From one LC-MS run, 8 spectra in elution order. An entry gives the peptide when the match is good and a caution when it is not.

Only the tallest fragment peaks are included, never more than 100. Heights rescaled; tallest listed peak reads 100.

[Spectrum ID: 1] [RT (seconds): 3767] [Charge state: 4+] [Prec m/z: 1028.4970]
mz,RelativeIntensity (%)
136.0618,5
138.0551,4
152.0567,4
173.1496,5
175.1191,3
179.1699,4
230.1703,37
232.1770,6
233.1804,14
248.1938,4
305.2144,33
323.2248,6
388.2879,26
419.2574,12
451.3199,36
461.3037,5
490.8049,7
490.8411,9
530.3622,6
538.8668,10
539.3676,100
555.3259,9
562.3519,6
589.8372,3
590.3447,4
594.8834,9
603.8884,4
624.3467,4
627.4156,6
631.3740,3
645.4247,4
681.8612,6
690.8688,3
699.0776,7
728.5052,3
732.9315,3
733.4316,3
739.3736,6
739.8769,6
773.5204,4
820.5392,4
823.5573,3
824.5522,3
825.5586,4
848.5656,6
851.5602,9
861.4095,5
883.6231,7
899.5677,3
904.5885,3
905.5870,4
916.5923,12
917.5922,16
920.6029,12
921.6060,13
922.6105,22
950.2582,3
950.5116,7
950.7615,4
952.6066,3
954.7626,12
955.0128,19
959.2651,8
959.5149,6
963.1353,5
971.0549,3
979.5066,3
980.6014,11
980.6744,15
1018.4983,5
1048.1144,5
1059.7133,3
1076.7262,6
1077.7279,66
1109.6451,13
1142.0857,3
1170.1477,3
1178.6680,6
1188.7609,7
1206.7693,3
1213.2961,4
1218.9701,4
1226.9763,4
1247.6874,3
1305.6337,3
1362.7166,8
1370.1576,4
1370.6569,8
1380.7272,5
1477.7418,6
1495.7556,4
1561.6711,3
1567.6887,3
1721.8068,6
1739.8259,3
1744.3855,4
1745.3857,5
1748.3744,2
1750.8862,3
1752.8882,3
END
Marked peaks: none
Suggested sequence: unknown

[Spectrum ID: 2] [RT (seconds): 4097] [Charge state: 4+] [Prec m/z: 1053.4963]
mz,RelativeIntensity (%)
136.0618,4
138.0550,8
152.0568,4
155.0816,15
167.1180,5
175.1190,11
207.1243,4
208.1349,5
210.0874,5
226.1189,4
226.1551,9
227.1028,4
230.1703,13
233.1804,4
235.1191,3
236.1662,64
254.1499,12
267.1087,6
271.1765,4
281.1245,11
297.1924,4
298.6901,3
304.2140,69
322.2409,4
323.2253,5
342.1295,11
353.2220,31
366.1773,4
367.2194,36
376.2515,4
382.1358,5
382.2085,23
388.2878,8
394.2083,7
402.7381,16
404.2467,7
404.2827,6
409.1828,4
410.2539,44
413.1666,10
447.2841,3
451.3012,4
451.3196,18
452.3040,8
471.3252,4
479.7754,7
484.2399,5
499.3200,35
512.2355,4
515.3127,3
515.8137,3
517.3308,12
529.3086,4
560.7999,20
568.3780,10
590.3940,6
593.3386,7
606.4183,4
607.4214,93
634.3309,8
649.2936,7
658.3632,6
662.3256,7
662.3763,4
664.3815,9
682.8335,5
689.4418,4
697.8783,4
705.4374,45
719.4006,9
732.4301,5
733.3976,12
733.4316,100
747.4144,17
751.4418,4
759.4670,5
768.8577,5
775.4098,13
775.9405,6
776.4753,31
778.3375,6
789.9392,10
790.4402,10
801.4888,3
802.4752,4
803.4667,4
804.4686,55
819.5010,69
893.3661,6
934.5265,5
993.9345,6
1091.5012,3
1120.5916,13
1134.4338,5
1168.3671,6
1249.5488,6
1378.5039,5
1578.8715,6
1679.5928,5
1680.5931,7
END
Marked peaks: 175.1190 [y1 +R], 607.4214 [y2 +K[TMTpro]], 304.2140 [y2^2+], 819.5010 [y4 +PD], 410.2539 [y4^2+], 934.5265 [y5 +D], 1120.5916 [y7 +GE], 560.7999 [y7^2+], 682.8335 [y9^2+ +ED], 768.8577 [y11^2+ +GD], 590.3940 [y2-NH3], 801.4888 [y4-H2O], 802.4752 [y4-NH3], 993.9345 [y15-H2O^2+], 1249.5488 [y20-H2O^2+], 226.1189 [APG internal], 254.1499 [PGV internal], 342.1295 [PED internal], 366.1773 [VHE internal], 382.1358 [HED internal], 382.2085 [PGVQ internal], 413.1666 [PEDA internal], 512.2355 [PEDAV internal], 649.2936 [PEDAVH internal]
Suggested sequence: [TMTpro]-M[Oxidation]LPHAPGVQMQ[Deamidated]AIPEDAVHEDSGDEDGEDPDK[TMTpro]R (prob. 30%) / [TMTpro]-M[Oxidation]LPHAPGVQMQAIPEDAVHEDSGDEDGEDPDK[TMTpro]R picked at isotope +1 (prob. 25%) / [TMTpro]-M[Oxidation]LPHAPGVQ[Deamidated]MQAIPEDAVHEDSGDEDGEDPDK[TMTpro]R (prob. 25%)
Deamidation and a 13C precursor both add about 1 Da.

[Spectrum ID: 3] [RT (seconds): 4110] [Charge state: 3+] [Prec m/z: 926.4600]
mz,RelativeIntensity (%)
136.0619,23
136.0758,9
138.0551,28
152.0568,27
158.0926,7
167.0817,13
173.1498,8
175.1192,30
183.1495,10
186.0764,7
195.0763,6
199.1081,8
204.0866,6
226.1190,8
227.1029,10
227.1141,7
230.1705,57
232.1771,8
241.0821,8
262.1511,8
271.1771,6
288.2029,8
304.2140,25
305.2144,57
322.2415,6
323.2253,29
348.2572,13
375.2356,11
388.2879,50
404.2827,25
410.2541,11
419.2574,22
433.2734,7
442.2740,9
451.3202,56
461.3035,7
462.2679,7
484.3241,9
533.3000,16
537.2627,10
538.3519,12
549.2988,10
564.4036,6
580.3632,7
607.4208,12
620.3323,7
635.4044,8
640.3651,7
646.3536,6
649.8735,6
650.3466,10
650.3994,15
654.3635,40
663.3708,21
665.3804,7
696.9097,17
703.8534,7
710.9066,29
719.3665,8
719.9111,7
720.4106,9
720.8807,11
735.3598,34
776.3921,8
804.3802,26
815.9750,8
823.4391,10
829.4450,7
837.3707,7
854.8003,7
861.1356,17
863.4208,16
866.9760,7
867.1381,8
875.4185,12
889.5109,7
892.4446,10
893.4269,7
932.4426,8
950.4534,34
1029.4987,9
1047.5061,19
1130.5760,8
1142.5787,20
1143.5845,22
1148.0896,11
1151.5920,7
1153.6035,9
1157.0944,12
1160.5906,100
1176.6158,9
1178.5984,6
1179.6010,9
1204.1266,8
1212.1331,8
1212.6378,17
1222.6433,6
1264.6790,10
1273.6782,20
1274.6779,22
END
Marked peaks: 288.2029 [y2 +RI], 375.2356 [y3 +S], 462.2679 [y4 +S], 549.2988 [y5 +S], 650.3466 [y6 +T], 419.2574 [b1 +[TMTpro]-N], 533.3000 [b2 +N], 620.3323 [b3 +S], 735.3598 [b4 +D], 271.1771 [y2-NH3], 719.3665 [y7-H3PO4], 776.3921 [y8-H3PO4], 863.4208 [y9-H3PO4], 950.4534 [y10-H3PO4], 1160.5906 [y12-H3PO4], 1273.6782 [y13-H3PO4], 804.3802 [b5-H3PO4], 875.4185 [b6-H3PO4], 654.3635 [b7-H3PO4^2+], 710.9066 [b8-H3PO4^2+], 815.9750 [b10-H3PO4^2+], 305.2144 [intact tag], 1274.6779 [y13-H3PO4 iso1]
Suggested sequence: [TMTpro]-NNSDS[Phospho]AK[TMTpro]LPISSGS[Phospho]TSSSRI picked at isotope +1 (prob. 75%) / [TMTpro]-NNSDS[Phospho]AK[TMTpro]LPISS[Phospho]GSTSSSRI picked at isotope +1 (prob. 10%)
The fragments leave the site open.

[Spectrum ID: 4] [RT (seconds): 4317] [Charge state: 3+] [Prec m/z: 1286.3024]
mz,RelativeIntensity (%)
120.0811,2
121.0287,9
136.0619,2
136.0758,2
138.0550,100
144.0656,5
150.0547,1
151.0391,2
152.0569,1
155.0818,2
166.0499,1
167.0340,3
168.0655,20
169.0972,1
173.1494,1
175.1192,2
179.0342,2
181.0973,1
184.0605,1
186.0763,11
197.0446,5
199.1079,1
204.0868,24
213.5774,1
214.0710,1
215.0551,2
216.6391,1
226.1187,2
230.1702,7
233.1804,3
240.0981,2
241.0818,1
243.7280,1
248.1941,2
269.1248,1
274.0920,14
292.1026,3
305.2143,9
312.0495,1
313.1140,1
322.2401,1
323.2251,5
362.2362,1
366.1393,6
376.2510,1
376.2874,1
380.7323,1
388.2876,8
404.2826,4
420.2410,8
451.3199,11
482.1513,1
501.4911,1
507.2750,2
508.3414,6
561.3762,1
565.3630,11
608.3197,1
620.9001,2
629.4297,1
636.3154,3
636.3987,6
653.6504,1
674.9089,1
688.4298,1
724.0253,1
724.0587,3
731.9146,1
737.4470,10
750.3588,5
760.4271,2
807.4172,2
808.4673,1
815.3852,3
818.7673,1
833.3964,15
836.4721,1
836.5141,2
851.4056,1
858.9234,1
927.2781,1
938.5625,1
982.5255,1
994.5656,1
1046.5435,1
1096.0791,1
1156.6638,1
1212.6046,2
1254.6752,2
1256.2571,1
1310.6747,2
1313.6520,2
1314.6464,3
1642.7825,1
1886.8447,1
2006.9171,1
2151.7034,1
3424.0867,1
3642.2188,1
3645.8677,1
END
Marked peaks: 451.3199 [y1 +K[TMTpro]], 508.3414 [y2 +G], 565.3630 [y3 +G], 1310.6747 [y10], 420.2410 [b1 +[TMTpro]-D], 507.2750 [b2 +S], 636.3154 [b3 +E], 750.3588 [b4 +N], 851.4056 [b5 +T], 833.3964 [b5-H2O], 608.3197 [a3], 305.2143 [intact tag]
Suggested sequence: [TMTpro]-DSENTPVK[TMTpro]GGT[Phospho]VADLDEQ[Deamidated]DEEAVTTGGK[TMTpro] picked at isotope +1 (prob. 35%) / [TMTpro]-DSENTPVK[TMTpro]GGT[Phospho]VADLDEQDEEAVTTGGK[TMTpro] picked at isotope +2 (prob. 30%) / [TMTpro]-DSENTPVK[TMTpro]GGTVADLDEQDEEAVT[Phospho]TGGK[TMTpro] picked at isotope +2 (prob. 10%) / [TMTpro]-DSENT[Phospho]PVK[TMTpro]GGTVADLDEQDEEAVTTGGK[TMTpro] picked at isotope +2 (prob. 5%)

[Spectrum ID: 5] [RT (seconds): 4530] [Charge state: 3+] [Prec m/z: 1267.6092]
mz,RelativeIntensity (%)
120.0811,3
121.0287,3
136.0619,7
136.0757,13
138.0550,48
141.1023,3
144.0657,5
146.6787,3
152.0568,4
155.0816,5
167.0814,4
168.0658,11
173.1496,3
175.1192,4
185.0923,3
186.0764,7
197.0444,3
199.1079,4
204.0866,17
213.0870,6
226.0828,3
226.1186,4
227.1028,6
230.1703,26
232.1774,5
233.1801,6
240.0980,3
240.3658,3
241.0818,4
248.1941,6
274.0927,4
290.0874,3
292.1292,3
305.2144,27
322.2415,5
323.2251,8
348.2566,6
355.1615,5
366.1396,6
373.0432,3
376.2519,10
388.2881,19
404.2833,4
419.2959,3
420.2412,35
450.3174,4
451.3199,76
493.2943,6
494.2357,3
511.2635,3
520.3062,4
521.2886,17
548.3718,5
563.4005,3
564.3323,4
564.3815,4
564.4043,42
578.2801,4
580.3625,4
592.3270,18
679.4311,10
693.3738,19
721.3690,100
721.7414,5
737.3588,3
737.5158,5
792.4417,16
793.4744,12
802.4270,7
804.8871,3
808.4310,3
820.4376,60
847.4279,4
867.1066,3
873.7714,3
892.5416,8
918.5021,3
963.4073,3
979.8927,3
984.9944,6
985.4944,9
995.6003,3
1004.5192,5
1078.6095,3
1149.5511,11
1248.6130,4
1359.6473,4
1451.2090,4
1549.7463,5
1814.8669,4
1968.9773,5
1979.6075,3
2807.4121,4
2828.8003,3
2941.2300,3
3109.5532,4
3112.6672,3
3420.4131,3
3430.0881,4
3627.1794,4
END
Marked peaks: 451.3199 [y1 +K[TMTpro]], 564.4043 [y2 +I], 679.4311 [y3 +D], 793.4744 [y4 +N], 892.5416 [y5 +V], 1078.6095 [y7 +GE], 420.2412 [b1 +[TMTpro]-D], 521.2886 [b2 +T], 592.3270 [b3 +A], 721.3690 [b4 +E], 820.4376 [b5 +V], 1004.5192 [b7 +PS], 1968.9773 [b15], 984.9944 [b15^2+], 802.4270 [b5-H2O], 493.2943 [a2], 564.3323 [a3], 693.3738 [a4], 792.4417 [a5], 167.0814 [PS-H2O internal], 185.0923 [PS internal], 199.1079 [PE-CO internal], 227.1028 [PE internal], 355.1615 [PEQ internal], 511.2635 [PEQR internal], 737.3588 [PEQRPE internal], 305.2144 [intact tag], 985.4944 [b15^2+ iso1]
Suggested sequence: [TMTpro]-DTAEVPSLPEQRPEDGNAASS[Phospho]GEGEVNDIK[TMTpro] picked at isotope +1 (prob. 35%) / [TMTpro]-DTAEVPSLPEQRPEDGNAAS[Phospho]SGEGEVNDIK[TMTpro] picked at isotope +1 (prob. 35%) / [TMTpro]-DTAEVPSLPEQRPEDGN[Deamidated]AAS[Phospho]SGEGEVNDIK[TMTpro] (prob. 20%)

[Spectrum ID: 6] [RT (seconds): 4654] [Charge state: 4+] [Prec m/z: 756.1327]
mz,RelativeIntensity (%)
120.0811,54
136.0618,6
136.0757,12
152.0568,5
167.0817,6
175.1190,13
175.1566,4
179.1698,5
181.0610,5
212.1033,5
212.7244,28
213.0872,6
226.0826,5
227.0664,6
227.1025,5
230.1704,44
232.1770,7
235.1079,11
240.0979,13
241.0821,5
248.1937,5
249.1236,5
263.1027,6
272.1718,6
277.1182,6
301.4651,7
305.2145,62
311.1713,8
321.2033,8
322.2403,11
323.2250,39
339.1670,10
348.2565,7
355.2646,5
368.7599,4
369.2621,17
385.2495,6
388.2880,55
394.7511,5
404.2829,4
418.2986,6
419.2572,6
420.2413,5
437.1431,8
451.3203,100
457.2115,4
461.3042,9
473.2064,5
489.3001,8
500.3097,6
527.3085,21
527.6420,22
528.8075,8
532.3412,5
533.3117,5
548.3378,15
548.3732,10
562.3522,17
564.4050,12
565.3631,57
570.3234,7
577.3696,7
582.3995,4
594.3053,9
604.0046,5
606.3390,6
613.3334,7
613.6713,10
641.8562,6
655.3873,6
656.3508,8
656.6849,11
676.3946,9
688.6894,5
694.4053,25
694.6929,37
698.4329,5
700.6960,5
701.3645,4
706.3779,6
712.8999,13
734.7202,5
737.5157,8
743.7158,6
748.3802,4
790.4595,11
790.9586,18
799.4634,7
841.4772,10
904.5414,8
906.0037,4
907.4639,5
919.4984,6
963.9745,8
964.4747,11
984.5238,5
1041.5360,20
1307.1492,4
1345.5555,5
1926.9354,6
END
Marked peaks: 451.3203 [y1 +K[TMTpro]], 565.3631 [y2 +N], 694.4053 [y3 +E], 841.4772 [y4 +F], 737.5157 [b1 +[TMTpro]-K[TMTpro]], 369.2621 [b1^2+], 577.3696 [b4^2+ +PYR], 385.2495 [b4^3+], 698.4329 [b6^2+ +IE], 548.3378 [y2-NH3], 676.3946 [y3-H2O], 790.4595 [b8-H3PO4^2+], 919.4984 [b10-H3PO4^2+], 1041.5360 [b12-H3PO4^2+], 120.0811 [immonium F], 136.0757 [immonium Y], 305.2145 [intact tag], 790.9586 [b8-H3PO4^2+ iso1]
Suggested sequence: [TMTpro]-K[TMTpro]PYRIES[Phospho]DEEEDFENK[TMTpro] picked at isotope +1 (prob. 99%)

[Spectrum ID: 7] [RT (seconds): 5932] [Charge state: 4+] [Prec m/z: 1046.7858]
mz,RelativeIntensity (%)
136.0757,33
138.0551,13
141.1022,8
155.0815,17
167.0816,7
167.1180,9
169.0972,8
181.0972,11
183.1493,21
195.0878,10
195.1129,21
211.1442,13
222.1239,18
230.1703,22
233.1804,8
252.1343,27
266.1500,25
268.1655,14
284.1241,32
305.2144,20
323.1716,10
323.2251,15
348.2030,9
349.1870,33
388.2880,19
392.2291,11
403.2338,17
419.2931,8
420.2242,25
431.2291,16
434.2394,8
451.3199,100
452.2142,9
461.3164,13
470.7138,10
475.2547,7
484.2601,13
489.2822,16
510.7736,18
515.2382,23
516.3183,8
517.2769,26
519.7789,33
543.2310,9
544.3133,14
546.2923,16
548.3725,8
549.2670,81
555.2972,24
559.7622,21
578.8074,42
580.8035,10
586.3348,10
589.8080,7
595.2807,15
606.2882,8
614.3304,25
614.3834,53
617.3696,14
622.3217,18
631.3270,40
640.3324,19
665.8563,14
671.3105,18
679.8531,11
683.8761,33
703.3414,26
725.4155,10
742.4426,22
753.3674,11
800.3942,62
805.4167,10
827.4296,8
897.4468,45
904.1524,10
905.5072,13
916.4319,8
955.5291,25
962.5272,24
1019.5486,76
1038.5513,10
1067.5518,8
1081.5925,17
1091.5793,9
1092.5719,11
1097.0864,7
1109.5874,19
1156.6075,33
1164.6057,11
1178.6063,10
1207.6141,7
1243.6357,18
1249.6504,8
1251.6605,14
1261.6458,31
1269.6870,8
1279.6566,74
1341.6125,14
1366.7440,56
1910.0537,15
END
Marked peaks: 451.3199 [y1 +K[TMTpro]], 614.3834 [y2 +Y], 742.4426 [y3 +Q], 905.5072 [y4 +Y], 962.5272 [y5 +G], 1019.5486 [y6 +G], 1156.6075 [y7 +H], 578.8074 [y7^2+], 1269.6870 [y8 +L], 1366.7440 [y9 +P], 683.8761 [y9^2+], 1910.0537 [y14], 955.5291 [y14^2+], 1097.0864 [y17^2+ +PAD], 461.3164 [b1 +[TMTpro]-R], 559.7622 [b8^2+], 595.2807 [b9^2+ +A], 725.4155 [y3-NH3], 1249.6504 [y21-NH3^2+], 617.3696 [b3-H2O], 475.2547 [b7-H3PO4^2+], 515.2382 [b7-H2O^2+], 510.7736 [b8-H3PO4^2+], 1091.5793 [b9-H3PO4], 546.2923 [b9-H3PO4^2+], 1178.6063 [b10-H3PO4], 589.8080 [b10-H3PO4^2+], 1279.6566 [b11-H3PO4], 640.3324 [b11-H3PO4^2+], 252.1343 [PPG internal], 266.1500 [PPA internal], 268.1655 [PLG internal], 284.1241 [PAD internal], 323.1716 [GPPA internal], 348.2030 [PLH internal], 349.1870 [PPPG internal], 420.2242 [PGPPA internal], 431.2291 [PLGY internal], 434.2394 [PPAPA internal], 452.2142 [PAPAD internal], 517.2769 [PPGPPA internal], 544.3133 [PLGYL internal], 549.2670 [PPAPAD internal], 136.0757 [immonium Y], 305.2144 [intact tag]
Suggested sequence: [TMTpro]-RSSSSS[Phospho]AAASTPPPGPPAPADPLGYLPLHGGYQYK[TMTpro] picked at isotope +1 (prob. 25%) / [TMTpro]-RSSSS[Phospho]SAAASTPPPGPPAPADPLGYLPLHGGYQYK[TMTpro] picked at isotope +1 (prob. 20%) / [TMTpro]-RSS[Phospho]SSSAAASTPPPGPPAPADPLGYLPLHGGYQYK[TMTpro] picked at isotope +1 (prob. 15%) / [TMTpro]-RSSSSSAAAS[Phospho]TPPPGPPAPADPLGYLPLHGGYQYK[TMTpro] picked at isotope +1 (prob. 15%)
The fragments leave the site open.

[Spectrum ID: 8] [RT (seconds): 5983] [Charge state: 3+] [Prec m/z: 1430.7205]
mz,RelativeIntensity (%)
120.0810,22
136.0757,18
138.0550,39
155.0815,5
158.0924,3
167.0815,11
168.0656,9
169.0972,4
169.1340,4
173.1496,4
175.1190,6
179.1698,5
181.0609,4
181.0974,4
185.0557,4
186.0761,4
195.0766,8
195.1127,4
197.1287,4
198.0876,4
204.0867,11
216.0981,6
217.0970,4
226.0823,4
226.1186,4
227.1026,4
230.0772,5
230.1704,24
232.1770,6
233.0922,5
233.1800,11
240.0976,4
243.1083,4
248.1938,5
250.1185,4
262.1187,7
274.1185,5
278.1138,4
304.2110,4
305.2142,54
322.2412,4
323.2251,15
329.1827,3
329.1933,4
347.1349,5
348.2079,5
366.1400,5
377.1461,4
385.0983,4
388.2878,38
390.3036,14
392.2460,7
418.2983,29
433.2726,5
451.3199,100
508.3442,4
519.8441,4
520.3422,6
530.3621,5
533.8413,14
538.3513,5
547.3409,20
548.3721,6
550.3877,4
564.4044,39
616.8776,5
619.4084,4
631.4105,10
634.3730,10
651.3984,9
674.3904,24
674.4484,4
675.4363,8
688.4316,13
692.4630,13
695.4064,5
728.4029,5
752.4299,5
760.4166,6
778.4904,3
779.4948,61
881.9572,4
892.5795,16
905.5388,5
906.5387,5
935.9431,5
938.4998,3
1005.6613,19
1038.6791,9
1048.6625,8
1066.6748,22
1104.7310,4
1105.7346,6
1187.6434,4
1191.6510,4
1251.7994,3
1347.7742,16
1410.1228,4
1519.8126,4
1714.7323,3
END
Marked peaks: 451.3199 [y1 +K[TMTpro]], 564.4044 [y2 +L], 692.4630 [y3 +Q], 779.4948 [y4 +S], 892.5795 [y5 +I], 1005.6613 [y6 +L], 1104.7310 [y7 +V], 1251.7994 [y8 +F], 418.2983 [b1 +[TMTpro]-L], 547.3409 [b2 +E], 634.3730 [b3 +S], 1066.6748 [b4 +K[TMTpro]], 533.8413 [b4^2+], 674.4484 [y3-H2O], 675.4363 [y3-NH3], 1048.6625 [b4-H2O], 616.8776 [b6-H3PO4^2+], 1347.7742 [b7-H3PO4], 674.3904 [b7-H3PO4^2+], 1519.8126 [b9-H3PO4], 760.4166 [b9-H3PO4^2+], 390.3036 [a1], 1038.6791 [a4], 198.0876 [QS-H2O internal], 216.0981 [QS internal], 230.0772 [DN internal], 243.1083 [NQ internal], 262.1187 [NF internal], 329.1827 [ISQ internal], 377.1461 [DNF internal], 520.3422 [SK[TMTpro] internal], 530.3621 [K[TMTpro]P internal], 120.0810 [immonium F], 305.2142 [intact tag], 1105.7346 [y7 iso1]
Suggested sequence: [TMTpro]-LESK[TMTpro]PS[Phospho]N[Deamidated]GDSSSINQSADSGGTDNFVLISQLK[TMTpro] picked at isotope +1 (prob. 90%)

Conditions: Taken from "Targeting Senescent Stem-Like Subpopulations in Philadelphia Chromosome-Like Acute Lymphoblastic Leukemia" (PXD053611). Organism of origin: Mus musculus. The study looks for mechanisms of therapeutic escape in CRLF2-rearranged Ph-like acute lymphoblastic leukemia patient-derived xenografts treated in vivo with the JAK inhibitor ruxolitinib. Leukemia cells harvested at five treatment timepoints from two xenograft models were combined in one TMT16 phosphoproteomics pool. The pool was fractionated, and each run is one fraction. Experimental condition: run type: fraction series; material: leukemia cells from xenograft; health: CRLF2-rearranged Ph-like B-cell acute lymphoblastic leukemia; treatment: ruxolitinib in vivo; extract: TiO2 phosphopeptide enrichment; mixed channels: ruxolitinib 0, 3, 7, 28, 56 days in two xenograft models; fraction: 15. Protein digestion was performed with trypsin. The mass spectrometer used was Q Exactive HF, with HCD as the fragmentation method.